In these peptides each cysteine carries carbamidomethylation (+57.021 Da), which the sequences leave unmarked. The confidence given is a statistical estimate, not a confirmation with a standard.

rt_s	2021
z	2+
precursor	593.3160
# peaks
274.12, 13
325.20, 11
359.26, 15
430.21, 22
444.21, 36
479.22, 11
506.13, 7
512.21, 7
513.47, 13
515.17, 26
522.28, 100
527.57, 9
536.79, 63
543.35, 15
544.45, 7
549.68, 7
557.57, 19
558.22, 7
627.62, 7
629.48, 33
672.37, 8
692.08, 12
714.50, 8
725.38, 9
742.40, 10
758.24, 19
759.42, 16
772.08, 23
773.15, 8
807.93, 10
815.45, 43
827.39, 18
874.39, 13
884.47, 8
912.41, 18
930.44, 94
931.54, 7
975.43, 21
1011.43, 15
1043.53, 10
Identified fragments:
y(2)	274.12
y(4)	444.21
y(5)	515.17
y(6)	629.48
y(7)	758.24
y(8)	815.45
y(9)	930.44
y(10)	1043.53
y(10)(2+)	522.28
y(11)(2+)	558.22
b(8)	742.40
b(10)	912.41
b(11)	1011.43
y(10)-H2O(2+)	513.47
b(8)-NH3	725.38
a(8)	714.50
a(10)	884.47
y(9)+i	931.54
Suggested sequence: AAIS(+27.99)GENAGLVR
Estimated confidence: 90%
Modifications: formylation on S4; Precursor mass error: +2.1 ppm; Share of listed intensity explained: 59%; Bond coverage: 10 of 11; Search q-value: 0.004; Observed mass: 1184.617 Da; Residues the ladder does not order: G9-L10

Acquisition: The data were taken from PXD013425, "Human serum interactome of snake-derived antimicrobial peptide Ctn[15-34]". Sample: Homo sapiens. Protein digestion was performed with trypsin. Acquisition details: instrument LTQ Orbitrap Velos, fragmentation CID. MS2 resolution: low (0.5 m/z tolerance).